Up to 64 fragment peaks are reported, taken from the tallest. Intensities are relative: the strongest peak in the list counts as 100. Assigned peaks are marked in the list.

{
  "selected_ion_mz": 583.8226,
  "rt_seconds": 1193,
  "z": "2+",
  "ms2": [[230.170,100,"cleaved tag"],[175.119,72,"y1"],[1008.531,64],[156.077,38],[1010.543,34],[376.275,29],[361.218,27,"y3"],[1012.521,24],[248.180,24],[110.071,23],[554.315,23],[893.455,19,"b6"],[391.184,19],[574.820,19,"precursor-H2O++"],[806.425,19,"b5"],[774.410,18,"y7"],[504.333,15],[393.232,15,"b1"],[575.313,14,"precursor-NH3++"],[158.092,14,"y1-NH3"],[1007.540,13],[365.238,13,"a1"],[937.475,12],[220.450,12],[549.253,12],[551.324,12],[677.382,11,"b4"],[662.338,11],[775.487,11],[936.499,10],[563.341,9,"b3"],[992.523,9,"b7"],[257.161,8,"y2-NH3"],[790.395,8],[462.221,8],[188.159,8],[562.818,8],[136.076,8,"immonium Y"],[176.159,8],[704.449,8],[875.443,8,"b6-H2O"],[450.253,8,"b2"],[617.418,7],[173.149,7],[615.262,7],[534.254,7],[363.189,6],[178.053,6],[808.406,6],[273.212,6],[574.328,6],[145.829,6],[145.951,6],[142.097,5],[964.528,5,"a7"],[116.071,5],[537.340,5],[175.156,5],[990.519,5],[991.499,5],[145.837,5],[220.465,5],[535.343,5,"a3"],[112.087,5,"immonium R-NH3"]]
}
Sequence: [TMT6plex]-YGINESVR
Estimated confidence: confident, 99%
Modifications: a TMT 6/10/11-plex tag on the N-terminus
Mass error: +1.0 ppm
Intensity explained: 43%
Bond coverage: 7 of 7
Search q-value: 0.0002
Precursor neutral mass: 1165.631 Da
Stretches of unproven order: none

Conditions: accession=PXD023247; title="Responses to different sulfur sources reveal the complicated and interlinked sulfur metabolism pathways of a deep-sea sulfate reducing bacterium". Sample species: Oceanidesulfovibrio marinus. The sample: run type: fraction series; strain: CS1; material: cells. Digest: trypsin. Instrument used: Q Exactive Plus. Fragmentation used: HCD.